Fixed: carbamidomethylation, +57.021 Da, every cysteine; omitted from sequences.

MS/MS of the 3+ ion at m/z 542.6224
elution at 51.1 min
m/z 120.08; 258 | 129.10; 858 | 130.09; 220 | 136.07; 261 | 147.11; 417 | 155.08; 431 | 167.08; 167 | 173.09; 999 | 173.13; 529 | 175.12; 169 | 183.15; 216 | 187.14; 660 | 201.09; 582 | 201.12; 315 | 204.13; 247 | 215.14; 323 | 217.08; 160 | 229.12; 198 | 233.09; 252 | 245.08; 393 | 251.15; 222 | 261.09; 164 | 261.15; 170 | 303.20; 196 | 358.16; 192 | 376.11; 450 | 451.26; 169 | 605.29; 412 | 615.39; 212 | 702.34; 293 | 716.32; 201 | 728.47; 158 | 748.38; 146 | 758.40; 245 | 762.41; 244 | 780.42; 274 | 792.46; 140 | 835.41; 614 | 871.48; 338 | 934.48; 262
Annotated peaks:
129.10	y_1-H2O
130.09	y_1-NH3
147.11	y_1
173.13	a_2
201.12	b_2
261.15	y_2
451.26	b_4
605.29	y_5
716.32	y_6-NH3
762.41	b_7-H2O
780.42	b_7
Candidates, best first: {"TVLHLSEIQSQENK": "good, 90%"}
PTMs: none | Molecular formula: C69H116N20O25 | Matched intensity: 30% | Backbone bonds with an ion: 6 of 13 | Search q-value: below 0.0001 | Species: Sparus aurata | Observed mass: 1624.845 Da

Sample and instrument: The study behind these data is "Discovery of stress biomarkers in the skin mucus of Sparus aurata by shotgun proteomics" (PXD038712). Taxonomy: Sparus aurata. Digestion was done with trypsin. Measured on Q Exactive.